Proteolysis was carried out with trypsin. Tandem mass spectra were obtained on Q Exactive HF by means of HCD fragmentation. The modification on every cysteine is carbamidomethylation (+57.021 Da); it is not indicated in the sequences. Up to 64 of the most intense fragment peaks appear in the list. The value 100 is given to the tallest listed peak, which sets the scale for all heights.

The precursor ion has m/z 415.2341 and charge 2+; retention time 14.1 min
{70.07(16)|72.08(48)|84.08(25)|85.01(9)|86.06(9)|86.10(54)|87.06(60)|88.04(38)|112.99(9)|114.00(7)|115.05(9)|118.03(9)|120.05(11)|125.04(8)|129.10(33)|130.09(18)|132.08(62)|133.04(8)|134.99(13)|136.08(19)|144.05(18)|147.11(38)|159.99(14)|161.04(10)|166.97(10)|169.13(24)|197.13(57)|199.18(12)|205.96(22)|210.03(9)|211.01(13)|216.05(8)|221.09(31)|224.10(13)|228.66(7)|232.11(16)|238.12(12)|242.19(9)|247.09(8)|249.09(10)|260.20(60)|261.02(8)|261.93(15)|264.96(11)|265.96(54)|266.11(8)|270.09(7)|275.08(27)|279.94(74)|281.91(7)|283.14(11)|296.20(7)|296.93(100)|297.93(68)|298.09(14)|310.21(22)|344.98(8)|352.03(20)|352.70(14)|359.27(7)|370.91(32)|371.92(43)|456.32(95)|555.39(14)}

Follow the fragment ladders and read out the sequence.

Precursor at m/z 415.2341 and 2+, hence neutral mass 828.454 Da.

y series | from C-terminus | start H2O + H+ (19.018):
y1 147.11: +128.09 = K
y2 260.20: +113.09 = L/I
y3 359.27: +99.07 = V
y4 456.32: +97.05 = P
y5 555.39: +99.07 = V
How far from the last y ion to MH+? 274.07 = possibly C(+57.02) + N (order not shown)

Reading, N- to C-terminus: (274.07 Da)VPVLK (unresolved stretches are given as masses). Mass does not tell L from I, so L stands for either.

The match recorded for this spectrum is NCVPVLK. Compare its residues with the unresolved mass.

NC[Carbamidomethyl] weighs 274.074, for the gap of 274.07.
Whole peptide: calculated 828.453 Da, measured 828.454.

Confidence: 0.98
What each peak is:
m/z 70.07: immonium P
m/z 72.08: immonium V
m/z 84.08: immonium K-NH3
m/z 86.10: immonium L/I
m/z 87.06: a1
m/z 129.10: y1-H2O
m/z 130.09: y1-NH3
m/z 133.04: immonium C(cam)
m/z 147.11: y1
m/z 228.66: y4^2
m/z 242.19: y2-H2O
m/z 247.09: a2
m/z 260.20: y2
m/z 275.08: b2
m/z 296.20: int VPV
m/z 310.21: int PVL
m/z 359.27: y3
m/z 456.32: y4
m/z 555.39: y5